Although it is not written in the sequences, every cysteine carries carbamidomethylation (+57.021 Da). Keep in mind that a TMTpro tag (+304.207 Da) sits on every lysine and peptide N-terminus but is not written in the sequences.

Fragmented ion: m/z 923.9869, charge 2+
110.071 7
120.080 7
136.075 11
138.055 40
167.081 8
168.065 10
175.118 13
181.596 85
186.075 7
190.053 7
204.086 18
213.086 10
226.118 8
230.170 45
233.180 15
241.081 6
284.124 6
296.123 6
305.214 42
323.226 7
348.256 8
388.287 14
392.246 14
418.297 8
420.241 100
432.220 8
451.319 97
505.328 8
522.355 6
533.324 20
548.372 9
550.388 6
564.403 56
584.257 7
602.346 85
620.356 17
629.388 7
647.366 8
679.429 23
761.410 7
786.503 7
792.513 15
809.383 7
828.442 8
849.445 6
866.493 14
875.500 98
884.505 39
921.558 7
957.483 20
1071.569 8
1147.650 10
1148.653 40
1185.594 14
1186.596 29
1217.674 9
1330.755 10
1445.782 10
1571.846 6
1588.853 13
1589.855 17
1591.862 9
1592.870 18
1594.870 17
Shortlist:
  DIS(+79.97)PEEIDLK [0.99]
Mods: phosphorylation on S3
Calculated mass: 1845.9622 Da
Precursor mass error: -1.6 ppm
Share of listed intensity explained: 41%
Bonds covered: 8 of 9
Source protein: Sorbin and SH3 domain-containing protein 1 (Sorbs1, Q62417)
Location: 343-352
Organism: Mus musculus
Residues whose order the peaks leave open: P4-E5
Ions assigned:
| m/z | ion |
|---|---|
| 451.319 | y1 |
| 564.403 | y2 |
| 679.429 | y3 |
| 792.513 | y4 |
| 921.558 | y5 |
| 1147.650 | y7 |
| 420.241 | b1 |
| 533.324 | b2 |
| 602.346 | b3-H3PO4 |
| 828.442 | b5-H3PO4 |
| 957.483 | b6-H3PO4 |
| 1185.594 | b8-H3PO4 |
| 392.246 | a1 |
| 505.328 | a2 |
| 584.257 | int(PEEID) |
| 305.214 | whole tag |

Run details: The sample under study is from Mus musculus. The sample: strain: Collaborative Cross strains (mixed in multiplex); material: heart; treatment: fasted 6 hours; extract: Fe-NTA phosphopeptide enrichment; multiplexed samples: male and female mice of 58 Collaborative Cross strains plus pooled reference. Proteolysis: trypsin. Fragmentation type: HCD.